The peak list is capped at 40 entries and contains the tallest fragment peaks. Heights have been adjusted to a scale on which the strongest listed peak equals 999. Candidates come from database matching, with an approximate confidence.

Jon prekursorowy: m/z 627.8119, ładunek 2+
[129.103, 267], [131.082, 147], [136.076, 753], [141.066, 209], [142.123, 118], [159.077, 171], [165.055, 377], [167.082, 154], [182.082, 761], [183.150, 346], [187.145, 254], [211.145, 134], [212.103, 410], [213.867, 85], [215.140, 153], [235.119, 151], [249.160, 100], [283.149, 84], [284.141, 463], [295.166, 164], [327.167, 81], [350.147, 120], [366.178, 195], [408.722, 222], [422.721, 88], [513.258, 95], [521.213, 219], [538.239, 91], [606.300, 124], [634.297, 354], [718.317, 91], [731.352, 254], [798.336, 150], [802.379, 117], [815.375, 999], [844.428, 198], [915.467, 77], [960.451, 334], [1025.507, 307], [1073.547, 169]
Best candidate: ASAPIPHDGNLY 99%
Modifications: none; Formula: C56H83N15O18; Calculated mass: 1253.6041 Da; Bonds covered: 7 of 11; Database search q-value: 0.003; Source protein: Syntenin-1 (SDCBP, O00560); Protein positions: 35-46; Protein's organism: Homo sapiens; Order not fixed by the main ion series: A1-S2, H7-N10
Assignments: y1 at 182.082, y2 at 295.166, y6 at 718.317, y7 at 815.375, y9 at 1025.507, y9^2 at 513.258, b2 at 159.077, b4 at 327.167, b10 at 960.451, b11 at 1073.547, y7-NH3 at 798.336, b2-H2O at 141.066, b3-H2O at 212.103, a2 at 131.082, int PI-CO at 183.150, int PI at 211.145, int PH at 235.119, int PHD at 350.147, int PHDGN at 521.213, int PHDGNL at 634.297, immonium Y at 136.076

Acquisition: The sample analysed here came from Homo sapiens. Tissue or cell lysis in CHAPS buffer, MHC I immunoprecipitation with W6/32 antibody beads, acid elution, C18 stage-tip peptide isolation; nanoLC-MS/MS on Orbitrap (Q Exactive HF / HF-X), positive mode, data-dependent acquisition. Sample details: extract: MHC class I immunoprecipitated peptides. The peptides were not produced by a protease digestion step.